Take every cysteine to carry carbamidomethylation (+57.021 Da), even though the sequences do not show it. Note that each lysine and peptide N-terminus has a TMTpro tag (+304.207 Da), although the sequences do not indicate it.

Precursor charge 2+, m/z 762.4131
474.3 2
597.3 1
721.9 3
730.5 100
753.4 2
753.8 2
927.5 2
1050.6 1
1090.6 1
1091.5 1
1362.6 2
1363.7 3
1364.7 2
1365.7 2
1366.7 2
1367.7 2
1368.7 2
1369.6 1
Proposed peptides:
1) QM(ox)NLNESVLR (60%)
Neutral mass: 1522.812 Da
Interpreted peaks: 474.3 y4 | 1050.6 b6

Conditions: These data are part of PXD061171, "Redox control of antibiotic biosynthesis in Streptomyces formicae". The analysed material came from Streptomyces formicae. Experimental condition: material: whole-cell biomass; medium: SFM agar; time: 5 days growth. Cleavage enzyme: trypsin. These are CID spectra acquired on Orbitrap Eclipse. Fragment m/z values are accurate only to about 0.5.